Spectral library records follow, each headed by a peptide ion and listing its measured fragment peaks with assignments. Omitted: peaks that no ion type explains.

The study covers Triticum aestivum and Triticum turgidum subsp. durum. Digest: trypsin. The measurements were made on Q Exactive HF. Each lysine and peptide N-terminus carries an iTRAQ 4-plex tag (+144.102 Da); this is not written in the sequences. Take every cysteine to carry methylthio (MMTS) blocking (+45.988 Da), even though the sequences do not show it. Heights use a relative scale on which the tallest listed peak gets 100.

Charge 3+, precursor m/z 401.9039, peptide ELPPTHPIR
110.071 = 100% "immonium H"
385.255 = 74% "y3"
387.237 = 48% "b2"
175.119 = 45% "y1"
145.108 = 24% "intact tag"
368.229 = 15% "y3-NH3"
522.311 = 15% "y4"
484.290 = 14% "b3"
274.150 = 12% "b1"
158.093 = 11% "y1-NH3"
664.370 = 9% "b5-H2O"
288.198 = 9% "y2"
261.658 = 8% "y4²⁺"
ID confidence: almost certain

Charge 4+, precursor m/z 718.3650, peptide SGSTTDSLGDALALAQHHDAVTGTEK
1621.834 = 100% "y14"
780.344 = 71% "b7"
693.315 = 64% "b6"
762.334 = 63% "b7-H2O"
1977.985 = 55% "y18"
1734.920 = 47% "y15"
679.373 = 46% "y5"
1101.559 = 46% "y9"
1550.796 = 45% "y13"
291.215 = 43% "y1"
1136.510 = 37% "b11"
964.505 = 37% "y8"
1065.478 = 36% "b10"
1805.958 = 29% "y16"
578.328 = 24% "y4"
849.483 = 23% "y7"
1238.625 = 21% "y10"
875.417 = 20% "b8-H2O"
950.465 = 20% "b9"
145.109 = 15% "intact tag"
110.072 = 13% "immonium H"
619.815 = 12% "y10²⁺"
778.443 = 10% "y6"
459.231 = 9% "b4-H2O"
185.128 = 9% "internal AL"
560.279 = 8% "b5-H2O"
244.092 = 7% "internal GDA"
286.140 = 7% "internal LGD"
981.003 = 7% "y18-NH3²⁺"
275.123 = 6% "internal HH"
420.258 = 6% "y2"
477.239 = 6% "b4"
157.133 = 6% "internal AL-CO"
ID confidence: almost certain

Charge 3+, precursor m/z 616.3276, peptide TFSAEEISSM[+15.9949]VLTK
809.376 = 100% "b6"
291.214 = 70% "y1"
505.345 = 52% "y3"
392.260 = 49% "y2"
680.337 = 41% "b5"
145.109 = 29% "intact tag"
604.411 = 22% "y4"
102.055 = 12% "immonium E"
120.081 = 11% "immonium F"
922.456 = 10% "b7"
551.292 = 9% "b4"
334.141 = 9% "internal SM[+15.9949]V"
533.283 = 8% "b4-H2O"
774.478 = 7% "y6-CH4SO"
246.158 = 6% "b1"
480.256 = 6% "b3"
462.245 = 6% "b3-H2O"
ID confidence: almost certain